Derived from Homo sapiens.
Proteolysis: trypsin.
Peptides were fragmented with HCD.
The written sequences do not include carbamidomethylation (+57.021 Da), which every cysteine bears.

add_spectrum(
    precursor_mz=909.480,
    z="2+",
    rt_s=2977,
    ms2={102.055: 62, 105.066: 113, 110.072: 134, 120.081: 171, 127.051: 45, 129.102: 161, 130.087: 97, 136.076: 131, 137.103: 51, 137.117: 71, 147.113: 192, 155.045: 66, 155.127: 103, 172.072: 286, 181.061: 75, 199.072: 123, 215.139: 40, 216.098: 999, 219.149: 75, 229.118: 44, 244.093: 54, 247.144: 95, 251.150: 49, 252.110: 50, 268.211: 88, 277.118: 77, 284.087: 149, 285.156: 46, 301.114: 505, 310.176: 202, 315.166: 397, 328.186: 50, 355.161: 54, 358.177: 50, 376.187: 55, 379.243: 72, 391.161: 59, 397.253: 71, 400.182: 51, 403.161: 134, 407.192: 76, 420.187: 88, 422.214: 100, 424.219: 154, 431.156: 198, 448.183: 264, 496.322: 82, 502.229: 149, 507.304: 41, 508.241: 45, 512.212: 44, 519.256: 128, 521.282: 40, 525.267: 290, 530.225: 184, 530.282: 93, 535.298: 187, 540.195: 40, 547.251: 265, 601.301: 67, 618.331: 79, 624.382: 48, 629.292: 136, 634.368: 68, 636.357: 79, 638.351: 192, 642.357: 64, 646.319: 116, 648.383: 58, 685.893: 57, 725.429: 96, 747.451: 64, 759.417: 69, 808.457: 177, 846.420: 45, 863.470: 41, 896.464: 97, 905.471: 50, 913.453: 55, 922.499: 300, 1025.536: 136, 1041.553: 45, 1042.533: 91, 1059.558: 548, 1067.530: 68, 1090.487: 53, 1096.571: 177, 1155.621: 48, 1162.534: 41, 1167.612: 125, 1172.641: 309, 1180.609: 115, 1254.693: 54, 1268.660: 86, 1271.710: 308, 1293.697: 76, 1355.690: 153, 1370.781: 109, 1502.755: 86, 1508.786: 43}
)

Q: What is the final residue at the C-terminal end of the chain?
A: Lysine (K).

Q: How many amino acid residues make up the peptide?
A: Its length is 16 residues.

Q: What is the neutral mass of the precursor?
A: Taking the proton mass 1.00728 off the m/z and then multiplying by 2 gives 1816.945 Da.

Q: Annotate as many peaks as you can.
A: y1 (147.113); y2 (310.176); y3 (424.219); y4 (525.267); y5 (638.351); y7 (808.457); y8 (922.499); y9 (1059.558); y9++ (530.282); y10 (1172.641); y11 (1271.710); y11++ (636.357); y12 (1370.781); y12++ (685.893); b2 (172.072); b3 (301.114); b4 (448.183); b5 (547.251); b6 (646.319); b8 (896.464); b10 (1067.530); b11 (1180.609); b12 (1293.697); b14 (1508.786); y1-H2O (129.102); y1-NH3 (130.087); y3-NH3 (407.192); y4-NH3 (508.241); y8-NH3 (905.471); y9-H2O (1041.553); y9-NH3 (1042.533); y9-H2O++ (521.282); y10-NH3 (1155.621); y11-NH3 (1254.693); b2-NH3 (155.045); b3-NH3 (284.087); b4-NH3 (431.156); b5-NH3 (530.225); b6-NH3 (629.292); a4 (420.187); a5 (519.256); internal IT (215.139); internal TN (216.098); internal FV-CO (219.149); internal NE (244.093); internal FV (247.144); internal IH (251.150); internal HN (252.110); internal EF (277.118); internal NGI (285.156); internal EFV-H2O (358.177); internal EFV (376.187); internal NEF (391.161); internal IHNG (422.214); imm. E (102.055); imm. H (110.072); imm. F (120.081); imm. Y (136.076)

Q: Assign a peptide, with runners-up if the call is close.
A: GNEFVVIHNGIITNYK
Probability correct: 99%
Other candidates: -

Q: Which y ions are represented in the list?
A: y1, y2, y3, y4, y5, y7, y8, y9, y10, y11 and y12.

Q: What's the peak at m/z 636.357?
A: That's y11++ at m/z 636.357, in other words the last 11 residues (VIHNGIITNYK), charge 2+.

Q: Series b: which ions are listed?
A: b2, b3, b4, b5, b6, b8, b10, b11, b12 and b14.